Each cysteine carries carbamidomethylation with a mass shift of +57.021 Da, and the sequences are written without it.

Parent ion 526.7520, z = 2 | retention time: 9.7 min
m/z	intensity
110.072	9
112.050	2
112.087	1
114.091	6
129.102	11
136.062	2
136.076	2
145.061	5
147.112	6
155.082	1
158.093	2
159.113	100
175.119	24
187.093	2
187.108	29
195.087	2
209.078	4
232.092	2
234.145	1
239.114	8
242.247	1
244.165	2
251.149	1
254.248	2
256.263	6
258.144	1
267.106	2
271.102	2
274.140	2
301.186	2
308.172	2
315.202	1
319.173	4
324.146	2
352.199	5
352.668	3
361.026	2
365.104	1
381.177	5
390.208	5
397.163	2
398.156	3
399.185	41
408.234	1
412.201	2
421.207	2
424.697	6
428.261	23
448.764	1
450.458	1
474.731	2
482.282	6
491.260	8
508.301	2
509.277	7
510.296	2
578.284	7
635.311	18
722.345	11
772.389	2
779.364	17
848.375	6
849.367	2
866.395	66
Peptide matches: {"SVSGSGSTAGSR": "almost certain, 99%"}
PTMs: none; Theoretical neutral mass: 1051.4894 Da; Backbone bonds with an ion: 9 of 11; Protein: Plectin (PLEC, Q15149); Location: 4616-4627; Measured neutral mass: 1051.489 Da
Marked peaks: {"112.087": "immonium R-NH3", "145.061": "internal SG", "158.093": "y1-NH3", "159.113": "a2", "175.119": "y1", "187.108": "b2", "232.092": "internal SGS", "274.140": "b3", "319.173": "y3", "352.668": "y8-H2O^2", "381.177": "y9-H2O^2", "390.208": "y4", "424.697": "y10-H2O^2", "491.260": "y5", "578.284": "y6", "635.311": "y7", "722.345": "y8", "779.364": "y9", "849.367": "y10-NH3", "866.395": "y10"}

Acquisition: The sample material stems from Homo sapiens. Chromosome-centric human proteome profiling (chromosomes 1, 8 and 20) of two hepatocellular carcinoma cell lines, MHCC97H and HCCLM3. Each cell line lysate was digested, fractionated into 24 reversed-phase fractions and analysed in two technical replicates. Conditions of this sample: run type: fraction series; strain: HCCLM3; material: cells; health: hepatocellular carcinoma; method: Q Exactive, data-dependent LC-MS/MS. Fragmentation mode: HCD.